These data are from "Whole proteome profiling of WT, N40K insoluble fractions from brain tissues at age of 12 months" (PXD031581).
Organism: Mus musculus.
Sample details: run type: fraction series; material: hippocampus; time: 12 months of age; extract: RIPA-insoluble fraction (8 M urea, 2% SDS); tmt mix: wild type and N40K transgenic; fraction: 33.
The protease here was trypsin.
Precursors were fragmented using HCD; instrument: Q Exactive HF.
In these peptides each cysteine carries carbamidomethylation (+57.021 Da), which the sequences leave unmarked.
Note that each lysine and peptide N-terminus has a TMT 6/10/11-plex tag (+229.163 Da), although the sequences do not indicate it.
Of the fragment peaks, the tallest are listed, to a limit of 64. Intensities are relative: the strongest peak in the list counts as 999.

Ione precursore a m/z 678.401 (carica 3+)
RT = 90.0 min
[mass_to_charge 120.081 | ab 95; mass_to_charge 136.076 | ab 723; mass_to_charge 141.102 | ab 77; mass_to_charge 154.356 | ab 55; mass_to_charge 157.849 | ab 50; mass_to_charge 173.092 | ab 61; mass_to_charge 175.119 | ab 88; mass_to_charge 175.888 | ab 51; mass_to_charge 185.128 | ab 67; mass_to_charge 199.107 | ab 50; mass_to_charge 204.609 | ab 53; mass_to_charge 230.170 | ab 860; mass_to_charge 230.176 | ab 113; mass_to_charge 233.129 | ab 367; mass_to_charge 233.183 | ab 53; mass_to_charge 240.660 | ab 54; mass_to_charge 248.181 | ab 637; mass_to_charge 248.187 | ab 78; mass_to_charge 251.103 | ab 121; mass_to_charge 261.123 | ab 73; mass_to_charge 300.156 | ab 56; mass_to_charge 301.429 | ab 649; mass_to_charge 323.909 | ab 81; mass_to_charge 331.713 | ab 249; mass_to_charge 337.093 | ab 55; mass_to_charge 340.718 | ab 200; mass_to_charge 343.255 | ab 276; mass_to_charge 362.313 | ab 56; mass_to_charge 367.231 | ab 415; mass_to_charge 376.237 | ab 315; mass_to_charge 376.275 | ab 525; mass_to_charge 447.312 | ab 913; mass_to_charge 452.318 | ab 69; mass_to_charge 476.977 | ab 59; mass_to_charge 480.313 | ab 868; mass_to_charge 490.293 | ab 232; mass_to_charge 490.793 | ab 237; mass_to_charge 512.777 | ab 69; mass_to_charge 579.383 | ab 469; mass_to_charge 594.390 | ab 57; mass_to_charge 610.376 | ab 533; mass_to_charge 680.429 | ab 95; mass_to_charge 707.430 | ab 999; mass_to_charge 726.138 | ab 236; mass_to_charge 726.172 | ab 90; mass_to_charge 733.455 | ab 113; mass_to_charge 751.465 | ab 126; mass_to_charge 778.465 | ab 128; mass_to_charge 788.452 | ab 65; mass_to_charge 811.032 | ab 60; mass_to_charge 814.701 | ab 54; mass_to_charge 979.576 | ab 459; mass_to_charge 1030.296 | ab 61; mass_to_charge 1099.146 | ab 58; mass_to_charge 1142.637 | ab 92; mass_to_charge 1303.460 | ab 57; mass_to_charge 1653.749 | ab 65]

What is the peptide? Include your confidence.
LHVTALDYLAPYAK, probability 99%

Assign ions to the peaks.
376.28: y1, 447.31: y2, 610.38: y3, 707.43: y4, 778.47: y5, 343.26: b1, 480.31: b2, 240.66: b2++, 579.38: b3, 680.43: b4, 340.72: b4++, 751.47: b5, 376.24: b5++, 979.58: b7, 490.29: b7++, 1142.64: b8, 331.71: b4-H2O++, 733.46: b5-H2O, 367.23: b5-H2O++, 452.32: a2, 173.09: internal-TA, 185.13: internal-AL, 233.13: internal-PY-CO, 261.12: internal-PY, 300.16: internal-ALD, 136.08: imm. Y, 230.17: tag ion, 490.79: b7++ isotope

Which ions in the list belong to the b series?
b1, b2, b3, b4, b5, b7 and b8.

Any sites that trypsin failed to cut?
Missed sites: 0.

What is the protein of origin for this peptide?
60S ribosome subunit biogenesis protein NIP7 homolog (Nip7, Q9CXK8), residues 81 to 94.